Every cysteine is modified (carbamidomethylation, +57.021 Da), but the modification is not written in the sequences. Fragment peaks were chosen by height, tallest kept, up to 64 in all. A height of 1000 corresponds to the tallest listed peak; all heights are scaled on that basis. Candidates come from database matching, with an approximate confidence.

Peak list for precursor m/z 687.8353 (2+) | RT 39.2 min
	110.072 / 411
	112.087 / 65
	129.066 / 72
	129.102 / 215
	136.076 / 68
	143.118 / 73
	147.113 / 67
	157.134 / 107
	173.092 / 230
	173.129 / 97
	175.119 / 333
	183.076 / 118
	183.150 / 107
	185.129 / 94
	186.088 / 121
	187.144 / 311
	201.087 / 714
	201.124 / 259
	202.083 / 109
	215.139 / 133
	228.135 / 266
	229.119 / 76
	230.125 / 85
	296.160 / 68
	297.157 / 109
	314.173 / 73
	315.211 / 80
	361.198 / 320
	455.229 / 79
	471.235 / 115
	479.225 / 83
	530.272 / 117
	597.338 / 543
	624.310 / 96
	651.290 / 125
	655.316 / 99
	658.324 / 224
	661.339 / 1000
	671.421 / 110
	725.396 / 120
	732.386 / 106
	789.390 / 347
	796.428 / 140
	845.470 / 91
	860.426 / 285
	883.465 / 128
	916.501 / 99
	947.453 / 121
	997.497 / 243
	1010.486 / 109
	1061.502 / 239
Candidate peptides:
1. EALNSAQPELM(+15.99)R, 99%
Mods: oxidation on M11 | Elemental formula: C56H95N17O21S | Bonds covered: 7 of 11 | Organism: Paracoccus denitrificans | Precursor neutral mass: 1373.656 Da | Order not shown by the fragments: E1-A2, P8-M11
Peak annotations:
- immonium R-NH3, 112.087
- a2, 173.092
- y1, 175.119
- b2-H2O, 183.076
- b2, 201.087
- b3-H2O, 296.160
- AQP internal, 297.157
- b3, 314.173
- y5-CH4SO, 597.338
- y5, 661.339
- y6-CH4SO, 725.396
- y6, 789.390
- y7-CH4SO, 796.428
- y7, 860.426
- y8-CH4SO, 883.465
- y8, 947.453
- y9, 1061.502

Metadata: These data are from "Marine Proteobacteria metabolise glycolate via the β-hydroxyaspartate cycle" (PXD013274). This sample is of Paracoccus denitrificans PD1222 origin. Cleavage enzyme: trypsin. For these measurements the instrument was Q Exactive.